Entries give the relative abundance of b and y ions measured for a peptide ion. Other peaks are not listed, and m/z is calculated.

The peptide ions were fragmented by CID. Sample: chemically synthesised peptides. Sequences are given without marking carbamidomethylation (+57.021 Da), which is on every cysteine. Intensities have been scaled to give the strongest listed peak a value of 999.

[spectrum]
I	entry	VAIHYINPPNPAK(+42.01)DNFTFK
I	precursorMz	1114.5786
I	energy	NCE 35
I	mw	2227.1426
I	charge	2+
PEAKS
395.229   30 "y3+"
421.256   50 "b4+"
542.297   20 "y4+"
555.285   20 "y9++"
584.319   200 "b5+"
656.340   80 "y5+"
697.403   220 "b6+"
766.381   50 "y13++"
771.367   60 "y6+"
811.446   589 "b7+"
904.454   10 "y15++"
908.499   110 "b8+"
917.468   10 "b16++"
941.473   50 "y7+"
967.992   50 "b17++"
972.984   180 "y16++"
1005.552   30 "b9+"
1012.510   30 "y8+"
1029.526   60 "y17++"
1041.526   90 "b18++"
1065.044   20 "y18++"
1119.595   10 "b10+"
1216.647   50 "b11+"
1223.605   50 "y10+"
1287.684   40 "b12+"
1320.658   170 "y11+"
1417.711   999 "y12+"
1457.790   50 "b13+"
1531.754   260 "y13+"
1572.817   70 "b14+"
1644.838   120 "y14+"
1807.901   70 "y15+"
1833.928   20 "b16+"

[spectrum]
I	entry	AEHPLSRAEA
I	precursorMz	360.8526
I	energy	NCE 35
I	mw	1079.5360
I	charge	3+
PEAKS
201.087   70 "b2+"
219.098   10 "y2+"
267.138   70 "y5++"
274.645   30 "b5++"
290.135   20 "y3+"
318.161   30 "b6++"
338.146   190 "b3+"
372.206   400 "y7++"
396.212   70 "b7++"
431.730   80 "b8++"
435.199   10 "b4+"
440.735   270 "y8++"
446.236   20 "y4+"
496.251   999 "b9++"
505.257   589 "y9++"
533.268   200 "y5+"
548.283   10 "b5+"
743.405   80 "y7+"

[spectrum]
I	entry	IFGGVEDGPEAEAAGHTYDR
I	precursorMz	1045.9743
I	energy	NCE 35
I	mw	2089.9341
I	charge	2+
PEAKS
375.203   30 "b4+"
453.209   70 "y3+"
474.271   40 "b5+"
554.257   180 "y4+"
603.314   40 "b6+"
658.797   30 "y12++"
687.308   140 "y13++"
691.316   160 "y5+"
718.341   290 "b7+"
744.821   60 "y14++"
748.337   380 "y6+"
769.350   30 "b16++"
775.362   70 "b8+"
809.342   60 "y15++"
819.374   280 "y7+"
858.877   50 "y16++"
872.415   50 "b9+"
887.387   60 "y17++"
890.411   390 "y8+"
901.405   30 "b18++"
915.898   370 "y18++"
958.919   40 "b19++"
989.432   90 "y19++"
1001.457   140 "b10+"
1019.454   290 "y9+"
1072.495   60 "b11+"
1090.491   170 "y10+"
1201.537   80 "b12+"
1219.534   20 "y11+"
1272.574   60 "b13+"
1316.587   220 "y12+"
1343.611   50 "b14+"
1373.608   999 "y13+"
1400.633   60 "b15+"
1488.635   200 "y14+"
1537.692   150 "b16+"
1617.678   80 "y15+"
1638.740   50 "b17+"
1716.746   10 "y16+"
1916.830   90 "b19+"

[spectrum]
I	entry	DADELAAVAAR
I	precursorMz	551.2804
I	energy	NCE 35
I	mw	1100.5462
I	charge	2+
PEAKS
175.119   60 "y1+"
187.071   50 "b2+"
246.156   370 "y2+"
302.098   100 "b3+"
317.193   789 "y3+"
400.735   10 "y8++"
416.262   589 "y4+"
431.141   210 "b4+"
458.248   100 "y9++"
487.299   709 "y5+"
493.767   40 "y10++"
544.225   40 "b5+"
558.336   999 "y6+"
615.262   509 "b6+"
671.420   400 "y7+"
686.299   450 "b7+"
785.368   669 "b8+"
800.462   110 "y8+"
856.405   559 "b9+"
915.489   160 "y9+"
927.442   110 "b10+"